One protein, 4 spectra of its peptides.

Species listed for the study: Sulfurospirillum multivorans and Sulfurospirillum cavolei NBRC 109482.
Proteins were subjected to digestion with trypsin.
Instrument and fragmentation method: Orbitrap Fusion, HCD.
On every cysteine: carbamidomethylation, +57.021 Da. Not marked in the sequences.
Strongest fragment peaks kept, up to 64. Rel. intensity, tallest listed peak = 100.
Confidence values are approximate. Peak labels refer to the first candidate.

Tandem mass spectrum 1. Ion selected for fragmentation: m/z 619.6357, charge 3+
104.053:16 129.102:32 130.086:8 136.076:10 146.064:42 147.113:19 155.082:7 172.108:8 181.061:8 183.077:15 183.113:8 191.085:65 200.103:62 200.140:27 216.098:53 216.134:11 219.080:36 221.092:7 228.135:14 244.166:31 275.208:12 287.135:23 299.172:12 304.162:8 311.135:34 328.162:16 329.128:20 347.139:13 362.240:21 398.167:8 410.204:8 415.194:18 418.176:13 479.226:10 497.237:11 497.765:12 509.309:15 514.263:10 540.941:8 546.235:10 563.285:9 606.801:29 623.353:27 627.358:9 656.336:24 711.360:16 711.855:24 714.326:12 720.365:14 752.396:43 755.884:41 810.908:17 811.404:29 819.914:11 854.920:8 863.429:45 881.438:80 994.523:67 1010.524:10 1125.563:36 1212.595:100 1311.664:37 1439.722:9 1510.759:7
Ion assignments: 147.113 y1 +K, 275.208 y2 +K, 362.240 y3 +S, 509.309 y4 +F, 623.353 y5 +N, 752.396 y6 +E, 881.438 y7 +E, 994.523 y8 +L, 497.765 y8^2, 1125.563 y9 +M, 563.285 y9^2, 1212.595 y10 +S, 606.801 y10^2, 1311.664 y11 +V, 656.336 y11^2, 1439.722 y12 +Q, 720.365 y12^2, 1510.759 y13 +A, 755.884 y13^2, 819.914 y14^2 +Q, 863.429 y15^2 +S, 219.080 b2 +MS, 347.139 b3 +Q, 418.176 b4 +A, 546.235 b5 +Q, 129.102 y1-H2O, 130.086 y1-NH3, 711.360 y12-H2O^2, 711.855 y12-NH3^2, 810.908 y14-H2O^2, 811.404 y14-NH3^2, 854.920 y15-NH3^2, 329.128 b3-H2O, 714.326 b7-H2O, 191.085 a2, 172.108 internal-QA-CO, 200.103 internal-QA, 200.140 internal-QV-CO, 216.098 internal-SQ, 216.134 internal-SK, 228.135 internal-QV, 287.135 internal-SQA, 299.172 internal-AQV, 328.162 internal-QAQ, 415.194 internal-SQAQ, 104.053 imm M
Ranking:
1) MSQAQVSMLEENFSKK, probability 99%

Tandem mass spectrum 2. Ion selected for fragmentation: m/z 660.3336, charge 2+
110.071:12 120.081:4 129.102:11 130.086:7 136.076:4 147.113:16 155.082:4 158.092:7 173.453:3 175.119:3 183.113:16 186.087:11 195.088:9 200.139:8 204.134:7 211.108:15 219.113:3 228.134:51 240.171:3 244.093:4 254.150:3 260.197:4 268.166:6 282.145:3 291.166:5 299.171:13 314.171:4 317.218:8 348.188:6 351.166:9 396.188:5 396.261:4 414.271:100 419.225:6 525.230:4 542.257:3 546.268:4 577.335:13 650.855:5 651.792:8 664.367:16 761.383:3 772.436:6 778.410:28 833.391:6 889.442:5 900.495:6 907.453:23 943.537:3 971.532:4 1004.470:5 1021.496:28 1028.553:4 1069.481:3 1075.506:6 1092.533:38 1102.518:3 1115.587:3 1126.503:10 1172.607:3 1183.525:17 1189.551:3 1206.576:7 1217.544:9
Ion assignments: 147.113 y1 +K, 260.197 y2 +I, 317.218 y3 +G, 414.271 y4 +P, 577.335 y5 +Y, 664.367 y6 +S, 778.410 y7 +N, 907.453 y8 +E, 1021.496 y9 +N, 1092.533 y10 +A, 1206.576 y11 +N, 228.134 b2 +LN, 299.171 b3 +A, 542.257 b5 +NE, 129.102 y1-H2O, 130.086 y1-NH3, 396.261 y4-H2O, 761.383 y7-NH3, 889.442 y8-H2O, 1004.470 y9-NH3, 1075.506 y10-NH3, 1189.551 y11-NH3, 211.108 b2-NH3, 282.145 b3-NH3, 396.188 b4-NH3, 525.230 b5-NH3, 200.139 a2, 155.082 internal-PG, 158.092 internal-NA-CO, 186.087 internal-NA, 244.093 internal-NE, 268.166 internal-PGI, 136.076 imm Y
Ranking:
1) LNANENSYPGIK, probability 99%
Probably mixed in: RYPEIIQAGSGK [z=2] - 204.134 y2, 291.166 y3, 348.188 y4, 419.225 y5, 546.268 b4, 772.436 b6, 900.495 b7, 971.532 b8, 1028.553 b9, 1115.587 b10, 1172.607 b11

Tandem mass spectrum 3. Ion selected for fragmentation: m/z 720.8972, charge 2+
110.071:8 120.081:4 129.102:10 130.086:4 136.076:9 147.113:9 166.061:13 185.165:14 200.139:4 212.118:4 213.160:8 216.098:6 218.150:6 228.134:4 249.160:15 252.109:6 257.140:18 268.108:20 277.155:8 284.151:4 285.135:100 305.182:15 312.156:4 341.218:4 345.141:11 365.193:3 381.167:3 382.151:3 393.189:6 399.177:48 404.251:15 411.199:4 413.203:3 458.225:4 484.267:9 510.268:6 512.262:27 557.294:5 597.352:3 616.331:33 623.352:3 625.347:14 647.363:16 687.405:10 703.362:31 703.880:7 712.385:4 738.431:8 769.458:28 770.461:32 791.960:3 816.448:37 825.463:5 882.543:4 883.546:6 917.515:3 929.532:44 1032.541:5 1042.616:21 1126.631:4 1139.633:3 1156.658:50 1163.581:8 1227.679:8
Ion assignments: 147.113 y1 +K, 218.150 y2 +A, 305.182 y3 +S, 404.251 y4 +V, 616.331 y6 +PD, 703.362 y7 +S, 816.448 y8 +L, 929.532 y9 +I, 1042.616 y10 +I, 1156.658 y11 +N, 647.363 y12^2 +H, 285.135 b2 +FH, 399.177 b3 +N, 512.262 b4 +I, 625.347 b5 +I, 738.431 b6 +L, 825.463 b7 +S, 129.102 y1-H2O, 130.086 y1-NH3, 200.139 y2-H2O, 1139.633 y11-NH3, 381.167 b3-H2O, 382.151 b3-NH3, 510.268 b9-H2O^2, 257.140 a2, 484.267 a4, 597.352 a5, 712.385 parent-NH3^2, 228.134 internal-NI, 252.109 internal-HN, 312.156 internal-PDV, 341.218 internal-NII, 365.193 internal-HNI, 413.203 internal-LSPD, 110.071 imm H, 120.081 imm F
Ranking:
1) FHNIILSPDVSAK, probability 99%
Probably mixed in: YLMDVMPESVKK [z=2] - 277.155 b2, 687.405 y6, 917.515 y8, 1032.541 y9, 1163.581 y10

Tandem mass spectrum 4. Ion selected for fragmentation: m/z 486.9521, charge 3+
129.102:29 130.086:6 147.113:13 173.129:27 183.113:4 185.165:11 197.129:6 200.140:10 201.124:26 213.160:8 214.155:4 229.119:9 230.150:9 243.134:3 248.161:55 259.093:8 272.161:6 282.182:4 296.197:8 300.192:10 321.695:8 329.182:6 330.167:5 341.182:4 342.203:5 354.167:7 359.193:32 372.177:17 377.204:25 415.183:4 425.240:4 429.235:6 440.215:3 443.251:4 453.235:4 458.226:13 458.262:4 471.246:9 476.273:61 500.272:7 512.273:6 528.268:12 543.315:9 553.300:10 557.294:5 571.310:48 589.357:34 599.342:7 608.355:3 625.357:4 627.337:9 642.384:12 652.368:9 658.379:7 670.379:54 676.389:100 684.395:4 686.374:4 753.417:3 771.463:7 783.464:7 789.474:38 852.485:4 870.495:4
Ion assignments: 147.113 y1 +K, 248.161 y2 +T, 377.204 y3 +E, 476.273 y4 +V, 589.357 y5 +L, 676.389 y6 +S, 789.474 y7 +L, 200.140 b2 +AK, 329.182 b3 +E, 458.226 b4 +E, 571.310 b5 +L, 670.379 b6 +V, 783.464 b7 +L, 870.495 b8 +S, 129.102 y1-H2O, 130.086 y1-NH3, 230.150 y2-H2O, 359.193 y3-H2O, 458.262 y4-H2O, 658.379 y6-H2O, 771.463 y7-H2O, 183.113 b2-NH3, 440.215 b4-H2O, 553.300 b5-H2O, 652.368 b6-H2O, 852.485 b8-H2O, 543.315 a5, 642.384 a6, 173.129 internal-LS-CO, 185.165 internal-LV-CO, 201.124 internal-LS, 213.160 internal-LV, 229.119 internal-VE, 243.134 internal-EL, 259.093 internal-EE, 282.182 internal-VLS-H2O, 300.192 internal-VLS, 330.167 internal-VET, 342.203 internal-ELV, 354.167 internal-EEL-H2O, 372.177 internal-EEL, 429.235 internal-SLVE, 443.251 internal-LVET, 471.246 internal-EELV, 500.272 internal-KEEL
Ranking:
1) AKEELVLSLVETK, probability 99%

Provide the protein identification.
ATP synthase subunit delta (atpH, A0AA86ALX9, Sulfurospirillum multivorans).

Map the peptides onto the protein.
FHNIILSPDVSAK (41-53), AKEELVLSLVETK (54-66), MSQAQVSMLEENFSKK (114-129), LNANENSYPGIK (136-147).

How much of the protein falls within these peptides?
covered=54; length=176 residues; coverage=31%